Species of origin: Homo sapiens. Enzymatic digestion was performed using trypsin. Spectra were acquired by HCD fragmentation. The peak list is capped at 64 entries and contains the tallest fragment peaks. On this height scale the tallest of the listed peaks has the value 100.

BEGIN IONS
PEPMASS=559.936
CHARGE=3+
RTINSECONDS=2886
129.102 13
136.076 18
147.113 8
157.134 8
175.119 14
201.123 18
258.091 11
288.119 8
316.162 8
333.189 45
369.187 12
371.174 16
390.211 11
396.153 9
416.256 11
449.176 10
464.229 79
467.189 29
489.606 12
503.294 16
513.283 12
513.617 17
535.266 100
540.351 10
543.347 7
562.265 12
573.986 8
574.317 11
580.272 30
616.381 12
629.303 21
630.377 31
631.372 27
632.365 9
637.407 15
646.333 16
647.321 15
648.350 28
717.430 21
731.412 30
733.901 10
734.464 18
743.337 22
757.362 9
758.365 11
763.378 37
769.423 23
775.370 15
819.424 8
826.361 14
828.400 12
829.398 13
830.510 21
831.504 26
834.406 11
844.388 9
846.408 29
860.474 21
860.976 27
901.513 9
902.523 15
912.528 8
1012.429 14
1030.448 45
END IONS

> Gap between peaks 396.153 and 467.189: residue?
The spacing comes out at 71.036. That corresponds to alanine (A), residue mass 71.037.

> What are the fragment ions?
y5 (535.266); y4 (464.229); y3 (333.189); b9 (1030.448); y7 (763.378); b5 (580.272); b4 (467.189); y6 (648.350); b6 (743.337); Y immonium (136.076); y1 (175.119); b9-H2O (1012.429); b5-H2O (562.265); b4-H2O (449.176); b7 (844.388); b3 (396.153); internal TAD (288.119); y3-NH3 (316.162)

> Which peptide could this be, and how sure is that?
EEHAIYTADLAMGTR, firm